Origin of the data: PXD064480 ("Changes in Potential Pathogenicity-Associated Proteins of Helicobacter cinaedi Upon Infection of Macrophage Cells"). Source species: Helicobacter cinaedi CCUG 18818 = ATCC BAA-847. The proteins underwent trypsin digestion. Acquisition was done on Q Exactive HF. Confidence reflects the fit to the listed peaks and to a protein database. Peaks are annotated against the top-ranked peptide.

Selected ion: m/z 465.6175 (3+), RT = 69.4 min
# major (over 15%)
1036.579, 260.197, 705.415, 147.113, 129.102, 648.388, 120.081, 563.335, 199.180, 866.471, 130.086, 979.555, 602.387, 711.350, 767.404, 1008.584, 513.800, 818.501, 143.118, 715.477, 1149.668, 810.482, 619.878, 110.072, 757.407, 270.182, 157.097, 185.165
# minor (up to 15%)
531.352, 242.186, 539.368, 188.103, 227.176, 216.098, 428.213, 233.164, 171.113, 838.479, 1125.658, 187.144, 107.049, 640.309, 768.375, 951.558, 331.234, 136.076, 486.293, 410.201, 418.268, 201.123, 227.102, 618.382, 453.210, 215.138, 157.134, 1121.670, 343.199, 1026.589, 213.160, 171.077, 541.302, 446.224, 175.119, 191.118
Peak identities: 129.102 = a2, 130.086 = y1-NH3, 147.113 = y1, 157.097 = b2, 242.186 = a3, 260.197 = y2, 270.182 = b3, 486.293 = y4, 513.800 = y9++, 563.335 = y10++, 619.878 = y11++, 648.388 = y12++, 757.407 = y7, 1008.584 = y9-H2O, 1026.589 = y9, 1125.658 = y10
Candidates, best first: {"VGIVLRPSSPELK": "secure"}
PTMs: none; Calculated mass: 1393.8293 Da; Cleavages seen: 8 of 12; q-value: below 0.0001; Protein: NAD kinase (nadK, A0ABN0B8Z0); Species: Helicobacter cinaedi